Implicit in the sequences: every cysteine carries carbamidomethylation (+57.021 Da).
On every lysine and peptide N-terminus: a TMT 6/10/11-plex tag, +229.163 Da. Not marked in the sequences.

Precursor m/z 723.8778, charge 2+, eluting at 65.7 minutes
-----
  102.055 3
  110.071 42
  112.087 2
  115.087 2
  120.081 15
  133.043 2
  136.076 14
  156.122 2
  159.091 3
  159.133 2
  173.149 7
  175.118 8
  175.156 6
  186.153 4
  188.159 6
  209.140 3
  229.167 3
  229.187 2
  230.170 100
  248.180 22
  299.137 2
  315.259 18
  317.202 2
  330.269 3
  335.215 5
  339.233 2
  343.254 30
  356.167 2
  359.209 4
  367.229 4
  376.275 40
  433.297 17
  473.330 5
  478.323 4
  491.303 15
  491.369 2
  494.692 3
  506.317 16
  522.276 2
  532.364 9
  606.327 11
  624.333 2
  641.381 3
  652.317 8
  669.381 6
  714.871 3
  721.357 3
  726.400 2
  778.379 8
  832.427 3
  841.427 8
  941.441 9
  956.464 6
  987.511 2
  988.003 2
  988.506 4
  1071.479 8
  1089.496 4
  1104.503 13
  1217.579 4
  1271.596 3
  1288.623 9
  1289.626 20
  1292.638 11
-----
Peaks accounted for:
230.17  tag ion
376.28  y1+
343.25  b1+
315.26  a1+
506.32  b2+
491.30  y2+
136.08  Y immonium
1104.50  y7+
606.33  y3+
941.44  y6+
1071.48  b7+
778.38  y5+
841.43  b5+
956.46  b6+
669.38  b3+
478.32  a2+
641.38  a3+
721.36  y4+
714.87  prec-H2O++
726.40  b4+
Candidate peptides:
  LYYGDDDK	very high
Calculated mass: 1445.7444 Da; Mass error: -2.3 ppm; Share of listed intensity explained: 54%; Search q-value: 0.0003; Source protein: Complement component 8, alpha polypeptide (C8A, Q2KIH5); Protein's organism: Bos taurus; Stretches of unproven order: none

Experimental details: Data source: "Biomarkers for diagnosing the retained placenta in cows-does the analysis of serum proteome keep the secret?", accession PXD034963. The biological material was derived from Bos taurus. The study asked whether the serum proteome of dairy cows reveals biomarkers of retained placenta. Serum collected 12-24 h after calving from 9 cows with retained placenta and 6 with physiologic puerperium was compared by TMT-labelled LC-MS/MS, with each run holding five samples plus a pooled internal standard. Serum proteins (35 µg) reduced with DTT, alkylated with iodoacetamide, acetone-precipitated, trypsin-digested, TMT sixplex labelled with pooled internal standard; nanoLC on C18 50 cm column, 120 min gradient, Q Exactive DDA. Sample conditions: material: serum; time: 12-24 h after calving; mixed groups: retained placenta and physiologic puerperium samples plus pooled internal standard. Protein digestion was performed with trypsin. The spectra were recorded on Q Exactive.